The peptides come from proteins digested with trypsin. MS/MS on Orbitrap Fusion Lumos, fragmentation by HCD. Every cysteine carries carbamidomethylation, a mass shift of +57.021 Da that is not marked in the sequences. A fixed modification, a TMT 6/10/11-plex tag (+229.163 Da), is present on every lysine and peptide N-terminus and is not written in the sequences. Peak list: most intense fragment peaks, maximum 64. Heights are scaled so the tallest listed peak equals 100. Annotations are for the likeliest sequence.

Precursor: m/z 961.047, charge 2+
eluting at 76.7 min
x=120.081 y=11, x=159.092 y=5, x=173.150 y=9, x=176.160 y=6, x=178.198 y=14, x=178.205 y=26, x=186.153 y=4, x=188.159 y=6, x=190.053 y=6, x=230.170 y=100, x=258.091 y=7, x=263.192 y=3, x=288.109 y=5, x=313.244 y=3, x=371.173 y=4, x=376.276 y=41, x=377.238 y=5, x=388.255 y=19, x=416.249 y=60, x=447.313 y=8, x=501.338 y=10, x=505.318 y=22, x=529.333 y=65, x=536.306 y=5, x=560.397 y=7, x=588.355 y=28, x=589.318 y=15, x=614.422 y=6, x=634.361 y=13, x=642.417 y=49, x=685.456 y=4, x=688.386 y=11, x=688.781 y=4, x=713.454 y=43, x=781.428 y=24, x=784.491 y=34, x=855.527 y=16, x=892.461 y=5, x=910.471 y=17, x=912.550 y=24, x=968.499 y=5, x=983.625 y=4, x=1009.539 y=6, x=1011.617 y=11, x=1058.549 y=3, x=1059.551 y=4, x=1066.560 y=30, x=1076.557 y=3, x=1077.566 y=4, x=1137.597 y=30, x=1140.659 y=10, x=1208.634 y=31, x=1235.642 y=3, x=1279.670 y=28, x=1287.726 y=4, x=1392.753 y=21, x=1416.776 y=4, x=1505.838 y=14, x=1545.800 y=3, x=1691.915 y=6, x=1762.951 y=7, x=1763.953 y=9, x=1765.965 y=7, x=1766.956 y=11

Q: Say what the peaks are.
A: 120.081 = immonium F, 159.092 = immonium W, 230.170 = whole tag, 376.276 = y1, 388.255 = a1, 416.249 = b1, 501.338 = a2, 505.318 = y2, 529.333 = b2, 614.422 = a3, 634.361 = y3, 642.417 = b3, 685.456 = a4, 713.454 = b4, 781.428 = y4, 784.491 = b5, 855.527 = b6, 892.461 = y5-H2O, 910.471 = y5, 912.550 = b7, 983.625 = a8, 1009.539 = y6, 1011.617 = b8, 1066.560 = y7, 1137.597 = y8, 1140.659 = b9, 1208.634 = y9, 1279.670 = y10, 1287.726 = b10, 1392.753 = y11, 1416.776 = b11, 1505.838 = y12, 1545.800 = b12

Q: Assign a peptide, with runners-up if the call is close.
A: WLLAAAGVEFEEK 99%

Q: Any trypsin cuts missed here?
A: No.